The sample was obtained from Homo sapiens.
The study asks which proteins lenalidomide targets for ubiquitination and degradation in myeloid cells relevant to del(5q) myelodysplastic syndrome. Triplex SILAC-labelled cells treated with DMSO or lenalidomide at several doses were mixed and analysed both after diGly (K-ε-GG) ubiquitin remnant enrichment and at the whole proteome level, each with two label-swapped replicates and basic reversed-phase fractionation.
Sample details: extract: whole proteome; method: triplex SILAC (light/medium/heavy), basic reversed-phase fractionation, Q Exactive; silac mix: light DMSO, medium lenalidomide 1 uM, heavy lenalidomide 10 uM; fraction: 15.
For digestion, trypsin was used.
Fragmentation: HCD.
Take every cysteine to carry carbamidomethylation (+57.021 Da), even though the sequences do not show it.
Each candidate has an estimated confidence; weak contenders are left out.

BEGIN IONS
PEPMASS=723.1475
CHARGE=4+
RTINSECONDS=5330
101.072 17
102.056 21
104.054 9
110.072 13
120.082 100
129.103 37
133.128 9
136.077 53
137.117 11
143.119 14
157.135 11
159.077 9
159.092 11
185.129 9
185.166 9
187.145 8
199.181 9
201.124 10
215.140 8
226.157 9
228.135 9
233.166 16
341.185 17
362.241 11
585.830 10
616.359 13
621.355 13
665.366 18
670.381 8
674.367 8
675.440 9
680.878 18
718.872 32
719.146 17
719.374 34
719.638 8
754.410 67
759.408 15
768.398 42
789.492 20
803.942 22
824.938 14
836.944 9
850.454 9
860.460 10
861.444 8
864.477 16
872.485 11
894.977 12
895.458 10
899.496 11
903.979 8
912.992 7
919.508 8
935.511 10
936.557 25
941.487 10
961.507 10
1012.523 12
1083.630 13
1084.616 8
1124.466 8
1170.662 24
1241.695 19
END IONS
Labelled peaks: [(102.056, "immonium E"), (120.082, "immonium F"), (129.103, "y1-H2O"), (157.135, "int(LA-CO)"), (159.077, "int(AS)"), (185.129, "int(LA)"), (201.124, "int(SL)"), (226.157, "b2"), (228.135, "int(NI)"), (341.185, "b3"), (362.241, "y3"), (585.830, "y10²⁺"), (621.355, "y11²⁺"), (665.366, "b6"), (675.440, "y6"), (718.872, "b14²⁺"), (719.374, "b14²⁺ 13C"), (768.398, "b15²⁺"), (789.492, "y7"), (824.938, "b16²⁺"), (850.454, "y24³⁺"), (860.460, "b17²⁺"), (894.977, "b18-H2O²⁺"), (895.458, "b18-NH3²⁺"), (899.496, "y17²⁺"), (903.979, "b18²⁺"), (936.557, "y8"), (1083.630, "y9"), (1170.662, "y10"), (1241.695, "y11")]
Top hit: KPDPNIKNNAASEGVLASFFNSLLSKK
Match confidence: 99%
Mods: none
Molecular formula: C129H209N35O40
Monoisotopic mass: 2888.5396 Da
Mass error: +7.4 ppm
Bonds covered: 13 of 26
Species: Homo sapiens
Precursor neutral mass: 2888.561 Da
Residues the ladder does not order: K1-P2, P4-I6, K7-A10, A11-G14, S22-L24, S25-K27